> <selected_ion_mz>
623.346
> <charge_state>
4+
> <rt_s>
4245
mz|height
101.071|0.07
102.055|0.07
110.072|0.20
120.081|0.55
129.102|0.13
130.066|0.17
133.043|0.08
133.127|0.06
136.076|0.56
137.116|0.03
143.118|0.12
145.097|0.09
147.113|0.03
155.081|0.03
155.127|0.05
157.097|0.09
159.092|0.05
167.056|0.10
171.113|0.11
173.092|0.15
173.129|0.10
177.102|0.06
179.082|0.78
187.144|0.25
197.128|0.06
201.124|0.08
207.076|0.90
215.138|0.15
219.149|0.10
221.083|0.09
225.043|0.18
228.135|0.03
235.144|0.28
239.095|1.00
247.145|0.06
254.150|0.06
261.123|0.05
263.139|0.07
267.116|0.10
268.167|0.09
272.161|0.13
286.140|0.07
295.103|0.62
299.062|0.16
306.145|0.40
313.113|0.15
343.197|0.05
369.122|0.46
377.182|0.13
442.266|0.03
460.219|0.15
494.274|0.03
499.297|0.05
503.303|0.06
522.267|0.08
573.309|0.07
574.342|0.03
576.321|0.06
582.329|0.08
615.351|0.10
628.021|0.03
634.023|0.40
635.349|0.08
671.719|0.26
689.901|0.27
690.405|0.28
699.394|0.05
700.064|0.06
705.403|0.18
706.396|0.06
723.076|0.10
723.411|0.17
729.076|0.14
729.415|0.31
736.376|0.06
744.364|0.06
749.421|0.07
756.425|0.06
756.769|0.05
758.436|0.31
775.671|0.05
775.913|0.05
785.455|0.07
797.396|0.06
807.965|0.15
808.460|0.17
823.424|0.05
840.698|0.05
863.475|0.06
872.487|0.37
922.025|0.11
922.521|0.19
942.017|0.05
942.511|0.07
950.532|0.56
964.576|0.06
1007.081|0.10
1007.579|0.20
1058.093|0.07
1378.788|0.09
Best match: (+43.01)-YVATLGVEVHPLVFHTNRGPIK
Confidence: almost certain, 99%
Cleavages seen: 12 of 21 | Protein match: GTP-binding nuclear protein Ran (RAN, P62826) | Residues: 39-60 | Measured neutral mass: 2489.355 Da | Order not shown by the fragments: P11-F14, H15-I21
Labelled peaks:
102.055  imm(E)
110.072  imm(H)
120.081  imm(F)
129.102  y1-H2O+
136.076  imm(Y)
143.118  int(VA-CO)
145.097  int(AT-CO)
147.113  y1+
155.081  int(GP)
157.097  int(GV)
171.113  int(VA)
173.092  int(AT)
179.082  a1+
187.144  int(TL-CO)
197.128  int(TL-H2O)
207.076  b1+
215.138  int(TL)
219.149  int(VF-CO)
247.145  int(VF)
254.150  int(VAT-H2O)
268.167  int(GPI)
272.161  int(VAT)
286.140  int(GVE)
306.145  b2+
343.197  int(ATLG)
377.182  b3+
460.219  b4-H2O+
573.309  b5-H2O+
576.321  y10-NH3++
634.023  y17+++
671.719  y18+++
689.901  y12++
690.405  y12++ iso1
705.403  y19+++
729.076  y20+++
729.415  y20+++ iso1
749.421  y13-H2O++
758.436  y13++
807.965  y14++
808.460  y14++ iso1
863.475  y15-H2O++
872.487  y15++
922.025  y16++
922.521  y8+
942.017  y17-NH3++
942.511  y17-NH3++ iso1
950.532  y17++
1007.081  y18++
1007.579  y18++ iso1
1378.788  y12+

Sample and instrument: The sample analysed here came from Homo sapiens. Sample conditions: strain: Jurkat; extract: K-GG peptide immunoprecipitation; method: SILAC triple labelling (light/medium/heavy), basic reversed-phase fractionation; fraction: basic reversed-phase fraction 8. Enzyme: trypsin. Fragmentation method: HCD.